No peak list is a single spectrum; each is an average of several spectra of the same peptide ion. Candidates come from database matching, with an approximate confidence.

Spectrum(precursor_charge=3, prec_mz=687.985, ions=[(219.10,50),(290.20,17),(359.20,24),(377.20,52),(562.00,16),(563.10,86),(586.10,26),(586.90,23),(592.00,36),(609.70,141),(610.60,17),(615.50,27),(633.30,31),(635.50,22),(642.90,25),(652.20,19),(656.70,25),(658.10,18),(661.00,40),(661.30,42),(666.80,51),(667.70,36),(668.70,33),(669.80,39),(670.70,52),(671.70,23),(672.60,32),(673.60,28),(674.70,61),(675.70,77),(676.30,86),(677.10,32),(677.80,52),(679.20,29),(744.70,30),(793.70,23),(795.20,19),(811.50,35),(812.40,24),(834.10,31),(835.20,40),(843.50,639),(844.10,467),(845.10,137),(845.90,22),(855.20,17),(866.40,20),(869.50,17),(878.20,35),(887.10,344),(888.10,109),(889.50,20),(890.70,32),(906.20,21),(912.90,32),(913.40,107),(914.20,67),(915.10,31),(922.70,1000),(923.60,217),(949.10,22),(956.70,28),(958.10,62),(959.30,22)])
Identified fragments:
843.50	y14 2+
887.10	y15 2+ +S
922.70	y16 2+ +A
958.10	y17 2+ +A
219.10	b2 +FA
290.20	b3 +A
377.20	b4 +S
913.40	y16-H2O 2+
359.20	b4-H2O
609.70	y16-H2O 3+ or y16-NH3 3+
Sequence: FAASPTGQLYDM[+15.9949]FHSVM[+15.9949]K (0.90)
PTMs: oxidation on M12 and oxidation on M17 | Chemical formula: C92H136N22O28S2 | Theoretical neutral mass: 2060.9336 Da | Matched intensity: 48% | Bond coverage: 4 of 17 | Source protein: Cytochrome P450 2A1 (Cyp2a1, P11711) | Species: Rattus norvegicus

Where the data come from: The sample material stems from Rattus norvegicus. Frag. method: CID. Fragment tolerance: 0.5 m/z.